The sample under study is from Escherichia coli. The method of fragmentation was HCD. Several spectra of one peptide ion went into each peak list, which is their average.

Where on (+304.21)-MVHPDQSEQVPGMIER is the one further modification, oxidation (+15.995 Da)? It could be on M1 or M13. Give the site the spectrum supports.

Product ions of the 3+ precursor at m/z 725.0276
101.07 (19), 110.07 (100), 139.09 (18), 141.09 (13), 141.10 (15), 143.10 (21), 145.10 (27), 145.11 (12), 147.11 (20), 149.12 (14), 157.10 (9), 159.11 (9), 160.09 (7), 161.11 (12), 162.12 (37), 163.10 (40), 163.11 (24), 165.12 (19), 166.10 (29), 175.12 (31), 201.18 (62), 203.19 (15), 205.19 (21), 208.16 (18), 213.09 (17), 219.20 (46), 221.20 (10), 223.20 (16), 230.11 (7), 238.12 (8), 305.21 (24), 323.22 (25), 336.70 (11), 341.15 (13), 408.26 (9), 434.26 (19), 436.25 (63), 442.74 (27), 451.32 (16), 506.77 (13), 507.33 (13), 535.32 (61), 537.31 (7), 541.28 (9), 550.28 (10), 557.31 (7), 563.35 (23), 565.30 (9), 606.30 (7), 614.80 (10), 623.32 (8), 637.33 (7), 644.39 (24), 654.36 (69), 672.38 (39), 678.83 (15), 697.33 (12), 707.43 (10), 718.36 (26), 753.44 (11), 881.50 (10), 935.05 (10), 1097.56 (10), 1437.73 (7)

The position is M13, as in (+304.21)-MVHPDQSEQVPGM(+15.99)IER. Judged by b1 at 436.25, b2 at 535.32 and b3 at 672.38, the fit is to M13 and not to M1.

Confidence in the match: 99%
Fragment annotation: 175.12 (y1), 718.36 (y6), 436.25 (b1), 535.32 (b2), 672.38 (b3), 336.70 (b3^2), 442.74 (b5^2), 506.77 (b6^2), 550.28 (b7^2), 614.80 (b8^2), 678.83 (b9^2), 557.31 (y5-64), 654.36 (y6-64), 753.44 (y7-64), 881.50 (y8-64), 1097.56 (y10-64), 541.28 (b7-18^2), 606.30 (b8-17^2), 408.26 (a1), 507.33 (a2), 644.39 (a3), 213.09 (internal-PD), 341.15 (internal-PDQ), 101.07 (Q immonium), 110.07 (H immonium), 305.21 (tag ion)